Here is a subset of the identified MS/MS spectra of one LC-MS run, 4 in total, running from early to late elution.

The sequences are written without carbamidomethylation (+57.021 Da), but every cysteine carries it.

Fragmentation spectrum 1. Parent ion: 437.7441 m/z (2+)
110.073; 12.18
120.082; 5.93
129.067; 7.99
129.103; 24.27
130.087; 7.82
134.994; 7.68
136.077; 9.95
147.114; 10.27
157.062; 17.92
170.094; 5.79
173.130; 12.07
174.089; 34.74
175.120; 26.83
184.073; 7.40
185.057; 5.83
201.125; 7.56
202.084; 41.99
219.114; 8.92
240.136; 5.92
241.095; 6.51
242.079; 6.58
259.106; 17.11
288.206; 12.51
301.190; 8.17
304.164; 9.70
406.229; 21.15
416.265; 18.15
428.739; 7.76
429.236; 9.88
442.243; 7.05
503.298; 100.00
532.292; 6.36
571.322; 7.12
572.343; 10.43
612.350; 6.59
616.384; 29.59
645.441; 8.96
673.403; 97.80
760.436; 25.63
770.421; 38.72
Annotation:
- y1, 175.120
- y2, 288.206
- y3, 416.265
- y4, 503.298
- y5, 616.384
- y6, 673.403
- y7, 760.436
- b2, 202.084
- b3, 259.106
- b2-H2O, 184.073
- b2-NH3, 185.057
- b3-H2O, 241.095
- b3-NH3, 242.079
- a2, 174.089
- prec-H2O^2, 428.739
- internal-LS-CO, 173.130
- internal-LS, 201.125
Candidate peptides:
- NSGLSQLR: 99%

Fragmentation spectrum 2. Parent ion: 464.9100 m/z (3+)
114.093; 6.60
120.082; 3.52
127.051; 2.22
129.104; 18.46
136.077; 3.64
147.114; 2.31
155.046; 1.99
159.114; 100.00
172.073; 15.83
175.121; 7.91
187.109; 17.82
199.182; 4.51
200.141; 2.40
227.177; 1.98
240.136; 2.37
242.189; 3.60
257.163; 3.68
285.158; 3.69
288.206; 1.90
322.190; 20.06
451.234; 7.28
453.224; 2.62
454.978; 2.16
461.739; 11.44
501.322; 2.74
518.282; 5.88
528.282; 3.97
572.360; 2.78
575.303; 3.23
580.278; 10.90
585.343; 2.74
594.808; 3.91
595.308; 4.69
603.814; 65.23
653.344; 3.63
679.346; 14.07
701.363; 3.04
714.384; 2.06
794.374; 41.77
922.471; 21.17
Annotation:
- y1, 175.121
- y2, 322.190
- y3, 451.234
- y4, 580.278
- y5, 679.346
- y6, 794.374
- y7, 922.471
- y7^2, 461.739
- y8^2, 518.282
- y9^2, 575.303
- y10^2, 603.814
- y11^2, 653.344
- b2, 187.109
- b7, 714.384
- y7-NH3^2, 453.224
- y10-H2O^2, 594.808
- a2, 159.114
- internal-GN, 172.073
- internal-IK, 242.189
- internal-GNI, 285.158
- imm F, 120.082
- y10-H2O^2 isotope, 595.308
Candidate peptides:
- SVGNIKDVQ[Deamidated]EFR: 90%

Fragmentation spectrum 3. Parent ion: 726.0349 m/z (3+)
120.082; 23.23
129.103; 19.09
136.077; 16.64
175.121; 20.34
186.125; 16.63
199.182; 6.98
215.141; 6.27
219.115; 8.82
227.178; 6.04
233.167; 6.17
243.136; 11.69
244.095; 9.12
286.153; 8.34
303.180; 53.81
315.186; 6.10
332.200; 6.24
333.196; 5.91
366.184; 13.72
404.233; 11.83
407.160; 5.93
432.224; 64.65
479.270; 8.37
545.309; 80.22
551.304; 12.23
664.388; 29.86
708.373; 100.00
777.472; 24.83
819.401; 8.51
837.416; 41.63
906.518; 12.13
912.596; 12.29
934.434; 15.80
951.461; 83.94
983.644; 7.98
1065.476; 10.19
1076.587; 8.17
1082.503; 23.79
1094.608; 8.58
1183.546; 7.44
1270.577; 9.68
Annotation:
- y1, 175.121
- y2, 303.180
- y3, 432.224
- y4, 545.309
- y5, 708.373
- y6, 837.416
- y7, 951.461
- y8, 1082.503
- y9, 1183.546
- y10, 1270.577
- b2, 186.125
- b3, 333.196
- b4, 404.233
- b5, 551.304
- b6, 664.388
- b7, 777.472
- b8, 906.518
- b10, 1094.608
- y2-NH3, 286.153
- y6-H2O, 819.401
- y7-NH3, 934.434
- y8-NH3, 1065.476
- b3-H2O, 315.186
- b10-H2O, 1076.587
- internal-LL-CO, 199.182
- internal-LE-CO, 215.141
- internal-FA, 219.115
- internal-LL, 227.178
- internal-LE, 243.136
- internal-NE, 244.095
- internal-AFL, 332.200
- internal-FAF, 366.184
- internal-NEY, 407.160
- internal-FAFL, 479.270
- imm F, 120.082
- imm Y, 136.077
Candidate peptides:
- GKFAFLLESTMNEYIEQR: 99%

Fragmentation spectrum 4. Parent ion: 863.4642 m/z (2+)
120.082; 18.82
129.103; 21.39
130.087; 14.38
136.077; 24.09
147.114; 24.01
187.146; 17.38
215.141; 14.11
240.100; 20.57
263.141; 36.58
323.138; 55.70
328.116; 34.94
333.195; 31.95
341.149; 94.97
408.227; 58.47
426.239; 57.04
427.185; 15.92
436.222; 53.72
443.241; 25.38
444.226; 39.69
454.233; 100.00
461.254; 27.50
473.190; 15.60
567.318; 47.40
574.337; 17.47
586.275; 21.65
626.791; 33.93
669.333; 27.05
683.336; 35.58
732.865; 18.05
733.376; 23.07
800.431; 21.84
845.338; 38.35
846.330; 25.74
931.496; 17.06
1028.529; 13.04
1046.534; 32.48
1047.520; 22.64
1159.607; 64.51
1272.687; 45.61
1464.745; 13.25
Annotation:
- y1, 147.114
- y2, 333.195
- y3, 461.254
- y4, 574.337
- y7, 931.496
- y9, 1159.607
- y10, 1272.687
- b2, 240.100
- b3, 341.149
- b4, 454.233
- b5, 567.318
- y1-H2O, 129.103
- y1-NH3, 130.087
- y3-H2O, 443.241
- y3-NH3, 444.226
- b3-H2O, 323.138
- b4-H2O, 436.222
- a4, 426.239
- internal-TI-CO, 187.146
- internal-TI, 215.141
- internal-LDDE, 473.190
Candidate peptides:
- [Gln->pyro-Glu]-QQTIILDDELIQWK: 99%

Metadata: The sample was taken from Homo sapiens. Digested with trypsin. Fragmented using HCD.